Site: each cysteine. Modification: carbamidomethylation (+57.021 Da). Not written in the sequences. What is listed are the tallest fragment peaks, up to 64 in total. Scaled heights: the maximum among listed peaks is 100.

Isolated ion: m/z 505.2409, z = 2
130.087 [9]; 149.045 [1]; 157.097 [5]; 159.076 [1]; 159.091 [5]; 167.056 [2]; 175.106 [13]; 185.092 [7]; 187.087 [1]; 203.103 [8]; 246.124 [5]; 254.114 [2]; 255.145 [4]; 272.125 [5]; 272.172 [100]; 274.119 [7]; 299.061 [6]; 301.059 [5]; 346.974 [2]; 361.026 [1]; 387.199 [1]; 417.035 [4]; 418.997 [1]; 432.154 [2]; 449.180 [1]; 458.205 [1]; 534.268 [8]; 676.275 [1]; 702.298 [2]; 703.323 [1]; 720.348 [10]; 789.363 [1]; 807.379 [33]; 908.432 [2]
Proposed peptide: TTSWFDPR
Reliability: confident
PTMs: none
Molecular formula: C46H64N12O14
Calculated monoisotopic mass: 1008.4665 Da
Mass error: +0.7 ppm
Share of listed intensity explained: 82%
Order not fixed by the main ion series: P7-R8
Marked peaks:
272.172 → y2
807.379 → y6
175.106 → a2
720.348 → y5
203.103 → b2
534.268 → y4
185.092 → b2-H2O
274.119 → int SW
246.124 → int SW-CO
272.125 → b3-H2O
159.091 → imm(W)
255.145 → y2-NH3
908.432 → y7
449.180 → int WFD
387.199 → y3
703.323 → y5-NH3
458.205 → b4-H2O
789.363 → y6-H2O

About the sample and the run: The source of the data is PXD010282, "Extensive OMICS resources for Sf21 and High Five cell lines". Organisms in this study: Spodoptera frugiperda and Trichoplusia ni. Proteogenomic resource study building genome assemblies and gene predictions for the insect cell lines Sf21 (Spodoptera frugiperda) and High Five (Trichoplusia ni). Deep proteomes of each cell line were acquired to validate predicted genes; there is no experimental treatment. Peptides were produced with trypsin as the protease. Fragments with a clear isotope pattern were recalculated as singly charged ions.